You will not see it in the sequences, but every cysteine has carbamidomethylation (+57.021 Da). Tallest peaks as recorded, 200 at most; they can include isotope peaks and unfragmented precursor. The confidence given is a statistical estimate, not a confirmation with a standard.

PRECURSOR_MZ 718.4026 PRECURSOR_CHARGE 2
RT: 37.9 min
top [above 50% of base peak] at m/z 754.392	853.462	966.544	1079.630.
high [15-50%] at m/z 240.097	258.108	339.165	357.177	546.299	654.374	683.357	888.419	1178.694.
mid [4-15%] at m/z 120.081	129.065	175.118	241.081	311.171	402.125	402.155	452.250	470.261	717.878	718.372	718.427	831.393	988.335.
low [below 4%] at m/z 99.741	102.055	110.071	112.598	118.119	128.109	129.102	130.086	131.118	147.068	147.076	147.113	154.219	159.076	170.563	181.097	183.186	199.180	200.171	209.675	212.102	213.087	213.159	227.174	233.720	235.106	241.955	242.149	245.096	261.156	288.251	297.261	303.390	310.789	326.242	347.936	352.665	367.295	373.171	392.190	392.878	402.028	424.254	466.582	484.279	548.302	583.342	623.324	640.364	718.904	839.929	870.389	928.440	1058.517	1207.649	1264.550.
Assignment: EQVLIVAHGNSLR (99%)
PTMs: none
Chemical formula: C62H106N20O19
Monoisotopic mass: 1434.7943 Da
From protein: 2,3-bisphosphoglycerate-dependent phosphoglycerate mutase (Smp_096760, G4VJD5)
Neutral mass: 1434.791 Da
Order taken from the database: E1-Q2, G9-L12
Ions assigned:
| m/z | ion |
|---|---|
| 175.118 | y1 +R |
| 546.299 | y5 |
| 683.357 | y6 +H |
| 754.392 | y7 +A |
| 853.462 | y8 +V |
| 966.544 | y9 +I |
| 1079.630 | y10 +L |
| 1178.694 | y11 +V |
| 258.108 | b2 +EQ |
| 357.177 | b3 +V |
| 470.261 | b4 +L |
| 583.342 | b5 +I |
| 240.097 | b2-H2O |
| 241.081 | b2-NH3 |
| 339.165 | b3-H2O |
| 452.250 | b4-H2O |
| 102.055 | a1 |
| 199.180 | int(LI-CO) |
| 213.159 | int(VL) |
| 227.174 | int(LI) |
| 326.242 | int(VLI) |
| 110.071 | H immonium |

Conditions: The sample was prepared from Schistosoma mansoni. Peptides were generated by digestion with trypsin. Note that the instrument was Q Exactive HF.